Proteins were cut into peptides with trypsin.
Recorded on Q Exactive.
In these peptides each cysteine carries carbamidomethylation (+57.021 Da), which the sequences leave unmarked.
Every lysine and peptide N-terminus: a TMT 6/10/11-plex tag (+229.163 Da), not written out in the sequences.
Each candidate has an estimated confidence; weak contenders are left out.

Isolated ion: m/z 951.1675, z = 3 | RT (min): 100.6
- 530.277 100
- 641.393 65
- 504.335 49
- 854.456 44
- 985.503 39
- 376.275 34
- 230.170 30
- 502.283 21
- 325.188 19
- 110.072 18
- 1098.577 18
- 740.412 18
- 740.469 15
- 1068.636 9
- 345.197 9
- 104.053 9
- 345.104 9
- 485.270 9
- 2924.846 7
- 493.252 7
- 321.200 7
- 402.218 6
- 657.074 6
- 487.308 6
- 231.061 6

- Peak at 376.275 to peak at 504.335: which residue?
  Observed 128.060, residue mass 128.059, matched to glutamine (Q).

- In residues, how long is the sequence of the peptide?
  22 amino acid residues.

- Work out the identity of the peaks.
  104.053 [immonium M] | 110.072 [immonium H] | 230.170 [cleaved tag] | 231.061 [int DD] | 321.200 [y3^2+] | 325.188 [int PLN] | 345.104 [int DDGG] | 345.197 [b1] | 376.275 [y1] | 402.218 [b2] | 487.308 [y2-17] | 502.283 [a3] | 504.335 [y2] | 530.277 [b3] | 641.393 [y3] | 740.412 [b5] | 854.456 [b6] | 985.503 [b7] | 1068.636 [y7] | 1098.577 [b8]

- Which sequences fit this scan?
  DGQPLNMILDDGGDLTNLVHQK
Reliability: 0.99

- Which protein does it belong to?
  adenosylhomocysteinase (ahcy, Q803T5), residues 122 to 143.